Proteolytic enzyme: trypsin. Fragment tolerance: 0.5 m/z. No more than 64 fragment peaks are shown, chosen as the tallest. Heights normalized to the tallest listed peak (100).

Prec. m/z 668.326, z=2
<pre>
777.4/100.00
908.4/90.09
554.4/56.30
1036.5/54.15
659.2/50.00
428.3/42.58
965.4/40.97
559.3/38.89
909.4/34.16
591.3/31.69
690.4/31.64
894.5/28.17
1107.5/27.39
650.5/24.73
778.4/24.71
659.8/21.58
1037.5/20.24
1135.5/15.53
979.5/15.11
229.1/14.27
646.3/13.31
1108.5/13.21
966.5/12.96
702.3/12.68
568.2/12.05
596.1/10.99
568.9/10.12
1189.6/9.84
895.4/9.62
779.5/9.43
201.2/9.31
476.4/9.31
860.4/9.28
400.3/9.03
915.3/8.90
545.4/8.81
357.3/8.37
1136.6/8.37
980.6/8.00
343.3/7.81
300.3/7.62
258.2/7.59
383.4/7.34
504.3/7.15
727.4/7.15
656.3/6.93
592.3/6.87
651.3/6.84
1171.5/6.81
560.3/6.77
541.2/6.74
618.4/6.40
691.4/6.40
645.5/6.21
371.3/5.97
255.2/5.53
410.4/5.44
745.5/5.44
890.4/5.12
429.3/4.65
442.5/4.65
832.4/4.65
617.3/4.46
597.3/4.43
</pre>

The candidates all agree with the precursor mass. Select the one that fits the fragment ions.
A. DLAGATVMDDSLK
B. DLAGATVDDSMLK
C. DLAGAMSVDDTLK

C, sequence DLAGAMSVDDTLK. Matched b and y ions: 10 for A, 10 for B and 18 for C.

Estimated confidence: almost certain, 99%
Fragment matches:
a2	201.2
b2	229.1
b3	300.3
y3-H2O	343.3
b4	357.3
a5	400.3
b5-H2O	410.4
b5	428.3
b5 isotope	429.3
y4	476.4
b6-H2O	541.2
y11-H2O++	545.4
y11++	554.4
b6	559.3
b6 isotope	560.3
y5	591.3
y5 isotope	592.3
a7	618.4
b7	646.3
parent-H2O++	659.2
y6	690.4
y6 isotope	691.4
b8-H2O	727.4
b8	745.5
y7	777.4
y7 isotope	778.4
a9	832.4
b9	860.4
y8-H2O	890.4
y8	908.4
y8 isotope	909.4
y9	979.5
y9 isotope	980.6
y10	1036.5
y10 isotope	1037.5
y11	1107.5
y11 isotope	1108.5
b12-H2O	1171.5
b12	1189.6